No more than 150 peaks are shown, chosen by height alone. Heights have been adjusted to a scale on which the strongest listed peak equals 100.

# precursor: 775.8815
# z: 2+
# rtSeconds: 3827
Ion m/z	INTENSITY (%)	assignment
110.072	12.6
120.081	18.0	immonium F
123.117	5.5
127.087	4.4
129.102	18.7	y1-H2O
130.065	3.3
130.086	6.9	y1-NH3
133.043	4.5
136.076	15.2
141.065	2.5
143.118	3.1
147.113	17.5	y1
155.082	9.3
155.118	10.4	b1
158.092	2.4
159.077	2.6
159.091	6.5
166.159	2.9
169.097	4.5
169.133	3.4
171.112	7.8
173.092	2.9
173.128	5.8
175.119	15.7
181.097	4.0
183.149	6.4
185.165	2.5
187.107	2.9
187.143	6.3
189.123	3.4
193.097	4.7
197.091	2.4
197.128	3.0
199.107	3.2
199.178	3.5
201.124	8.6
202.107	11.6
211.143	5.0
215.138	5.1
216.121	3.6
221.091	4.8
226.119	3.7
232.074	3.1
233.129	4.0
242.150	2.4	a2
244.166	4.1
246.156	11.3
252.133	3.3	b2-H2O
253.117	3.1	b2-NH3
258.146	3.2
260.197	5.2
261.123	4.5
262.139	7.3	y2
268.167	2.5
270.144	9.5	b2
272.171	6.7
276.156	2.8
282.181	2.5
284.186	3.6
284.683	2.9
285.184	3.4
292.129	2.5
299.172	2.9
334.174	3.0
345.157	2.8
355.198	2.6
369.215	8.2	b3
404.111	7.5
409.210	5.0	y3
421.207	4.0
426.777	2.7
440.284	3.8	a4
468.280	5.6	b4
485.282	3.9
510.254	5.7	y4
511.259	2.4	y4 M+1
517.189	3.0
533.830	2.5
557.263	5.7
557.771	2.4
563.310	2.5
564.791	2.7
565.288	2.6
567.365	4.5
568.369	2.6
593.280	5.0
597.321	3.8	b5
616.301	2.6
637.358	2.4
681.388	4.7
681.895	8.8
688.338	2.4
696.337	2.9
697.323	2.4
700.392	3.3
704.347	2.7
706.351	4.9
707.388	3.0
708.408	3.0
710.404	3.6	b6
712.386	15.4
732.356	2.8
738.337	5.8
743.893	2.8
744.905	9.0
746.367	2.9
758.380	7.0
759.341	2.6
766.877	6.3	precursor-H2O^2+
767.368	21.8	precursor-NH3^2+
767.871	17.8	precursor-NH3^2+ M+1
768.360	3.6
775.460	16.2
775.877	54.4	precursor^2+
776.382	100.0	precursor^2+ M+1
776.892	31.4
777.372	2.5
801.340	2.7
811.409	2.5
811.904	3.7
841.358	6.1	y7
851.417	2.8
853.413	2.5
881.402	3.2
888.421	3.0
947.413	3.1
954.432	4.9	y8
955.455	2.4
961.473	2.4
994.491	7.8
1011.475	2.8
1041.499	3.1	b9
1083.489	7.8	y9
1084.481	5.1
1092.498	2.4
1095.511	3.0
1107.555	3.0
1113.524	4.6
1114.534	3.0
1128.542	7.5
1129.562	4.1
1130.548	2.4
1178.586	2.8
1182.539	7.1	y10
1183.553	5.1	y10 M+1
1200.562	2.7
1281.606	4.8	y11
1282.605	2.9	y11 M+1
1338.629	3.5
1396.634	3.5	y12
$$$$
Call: (+26.02)-KDVVELTDDTFDK
Certainty: 0.90
Competing matches: none in contention
Mods: an acetaldehyde adduct on the N-terminus; Calculated mass: 1549.7512 Da; Error: -1.8 ppm; Intensity explained: 41%; Backbone bonds with an ion: 10 of 12; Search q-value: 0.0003; Protein match: Protein disulfide-isomerase A6 (Pdia6, Q922R8); Protein positions: 160-172; Residues the ladder does not order: T7-D9

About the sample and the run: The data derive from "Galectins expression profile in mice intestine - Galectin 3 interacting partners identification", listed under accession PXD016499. Material from Mus musculus was analysed. Jejunum enterocyte lysates (Triton X-100/NP40); lactose-agarose pull-down with on-bead trypsin/LysC digestion, or Gal3-His Ni-NTA pull-down, SDS-PAGE band, in-gel digestion, StageTip desalting; nanoLC-MS/MS on Q Exactive HF-X or Orbitrap Fusion. Sample conditions: strain: C57BL/6; material: jejunum enterocytes. The proteins underwent trypsin digestion. Spectra were acquired by HCD fragmentation.